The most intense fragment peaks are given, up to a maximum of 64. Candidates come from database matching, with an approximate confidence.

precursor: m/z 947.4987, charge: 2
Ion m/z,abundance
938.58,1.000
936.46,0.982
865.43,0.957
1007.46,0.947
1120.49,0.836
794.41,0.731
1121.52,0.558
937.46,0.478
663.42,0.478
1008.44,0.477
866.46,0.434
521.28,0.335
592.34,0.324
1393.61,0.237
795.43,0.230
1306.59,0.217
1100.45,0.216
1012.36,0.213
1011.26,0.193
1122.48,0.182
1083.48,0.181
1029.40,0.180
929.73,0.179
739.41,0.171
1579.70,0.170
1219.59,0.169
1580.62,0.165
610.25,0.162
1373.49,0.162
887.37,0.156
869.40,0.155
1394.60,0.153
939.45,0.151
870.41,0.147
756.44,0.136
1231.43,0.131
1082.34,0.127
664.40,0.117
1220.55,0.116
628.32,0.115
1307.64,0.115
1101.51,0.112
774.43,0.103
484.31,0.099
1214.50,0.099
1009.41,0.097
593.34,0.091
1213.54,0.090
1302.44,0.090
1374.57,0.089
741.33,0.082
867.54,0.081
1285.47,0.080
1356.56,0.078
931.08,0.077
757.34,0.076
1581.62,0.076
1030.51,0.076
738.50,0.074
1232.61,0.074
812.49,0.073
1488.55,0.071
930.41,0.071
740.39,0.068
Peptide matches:
1) QSVWSSVLAAAMAANFLK - 99%
Mods: none
Elemental formula: C86H136N22O24S
Calculated mass: 1892.9819 Da
Precursor error: +0.5 ppm
Organism: Bemisia tabaci
Neutral mass: 1892.983 Da
Assignments:
b4-NH3: 484.31
y4: 521.28
y5: 592.34
y5 M+1: 593.34
y12^2: 610.25
y6: 663.42
y6 M+1: 664.40
b7-H2O: 756.44
b7: 774.43
y7: 794.41
y7 M+1: 795.43
y8: 865.43
y8 M+1: 866.46
b8-H2O: 869.40
b8: 887.37
a9: 930.41
y9: 936.46
y9 M+1: 937.46
precursor-H2O^2: 938.58
y10: 1007.46
y10 M+1: 1008.44
b10-NH3: 1012.36
b10: 1029.40
b10 M+1: 1030.51
b11-H2O: 1082.34
b11-NH3: 1083.48
b11: 1100.45
b11 M+1: 1101.51
y11: 1120.49
y11 M+1: 1121.52
b12-H2O: 1213.54
b12-NH3: 1214.50
y12: 1219.59
y12 M+1: 1220.55
b12: 1231.43
b12 M+1: 1232.61
b13-NH3: 1285.47
b13: 1302.44
y13: 1306.59
y13 M+1: 1307.64
b14-NH3: 1356.56
b14: 1373.49
b14 M+1: 1374.57
y14: 1393.61
y14 M+1: 1394.60
y15: 1579.70
y15 M+1: 1580.62

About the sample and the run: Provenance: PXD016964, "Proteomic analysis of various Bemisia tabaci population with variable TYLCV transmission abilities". Derived from Bemisia tabaci. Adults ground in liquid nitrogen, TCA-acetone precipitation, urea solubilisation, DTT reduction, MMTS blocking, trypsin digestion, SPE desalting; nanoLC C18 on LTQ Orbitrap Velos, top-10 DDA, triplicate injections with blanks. Sample conditions: material: whole adult insects; medium: cotton seedlings. Digestion protease: trypsin. The experiment used LTQ Orbitrap Velos as its mass spectrometer. Fragment tolerance: 0.5 m/z.